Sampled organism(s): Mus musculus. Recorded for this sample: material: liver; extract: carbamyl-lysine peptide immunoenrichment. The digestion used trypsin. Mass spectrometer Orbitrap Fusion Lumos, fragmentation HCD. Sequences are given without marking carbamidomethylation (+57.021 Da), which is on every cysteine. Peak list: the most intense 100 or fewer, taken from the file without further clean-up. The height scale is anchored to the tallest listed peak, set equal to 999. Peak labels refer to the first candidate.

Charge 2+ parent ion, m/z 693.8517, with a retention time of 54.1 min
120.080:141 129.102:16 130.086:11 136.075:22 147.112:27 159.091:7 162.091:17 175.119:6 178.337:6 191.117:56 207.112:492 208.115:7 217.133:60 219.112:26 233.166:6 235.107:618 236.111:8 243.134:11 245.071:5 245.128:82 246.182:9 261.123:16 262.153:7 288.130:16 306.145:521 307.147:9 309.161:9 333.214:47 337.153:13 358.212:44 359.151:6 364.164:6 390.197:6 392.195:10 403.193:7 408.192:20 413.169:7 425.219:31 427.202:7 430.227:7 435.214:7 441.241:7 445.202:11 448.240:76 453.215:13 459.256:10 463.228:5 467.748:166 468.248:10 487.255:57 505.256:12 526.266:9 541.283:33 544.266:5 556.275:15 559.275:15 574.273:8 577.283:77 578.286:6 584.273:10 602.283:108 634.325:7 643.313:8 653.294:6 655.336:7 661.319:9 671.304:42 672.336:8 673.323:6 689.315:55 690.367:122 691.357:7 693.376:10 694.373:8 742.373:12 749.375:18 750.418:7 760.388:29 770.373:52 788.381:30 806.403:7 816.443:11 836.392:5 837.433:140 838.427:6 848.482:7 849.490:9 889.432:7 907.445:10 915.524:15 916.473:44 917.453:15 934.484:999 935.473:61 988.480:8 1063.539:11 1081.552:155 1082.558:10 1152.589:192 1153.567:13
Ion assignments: 147.112 [y1]; 246.182 [y2]; 333.214 [y3]; 448.240 [y4]; 577.283 [y5]; 690.367 [y6]; 837.433 [y7]; 934.484 [y8]; 467.748 [y8²⁺]; 1081.552 [y9]; 541.283 [y9²⁺]; 1152.589 [y10]; 235.107 [b2]; 306.145 [b3]; 453.215 [b4]; 129.102 [y1-H2O]; 130.086 [y1-NH3]; 430.227 [y4-H2O]; 559.275 [y5-H2O]; 916.473 [y8-H2O]; 917.453 [y8-NH3]; 1063.539 [y9-H2O]; 288.130 [b3-H2O]; 207.112 [a2]; 425.219 [a4]; 191.117 [int. FA-CO]; 217.133 [int. FP-CO]; 219.112 [int. FA]; 243.134 [int. LE]; 245.128 [int. FP]; 358.212 [int. PFL]; 392.195 [int. FPF]; 487.255 [int. PFLE]; 602.283 [int. PFLED]; 689.315 [int. PFLEDS]; 120.080 [imm(F)]; 208.115 [a2 13C]; 236.111 [b2 13C]; 307.147 [b3 13C]; 468.248 [y8²⁺ 13C]; 578.286 [y5 13C]; 1082.558 [y9 13C]
Sequence: SFAFPFLEDSVK [0.99]
PTMs: none
Molecular formula: C67H95N13O19
Precursor error: +1.5 ppm
Intensity explained: 87%
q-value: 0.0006
Source protein: Flavin-containing monooxygenase 5 (Fmo5, P97872)
Location: 333-344
Species: Mus musculus
Measured neutral mass: 1385.689 Da
Peptide ends: one end was not made by the enzyme
Stretches of unproven order: S1-F2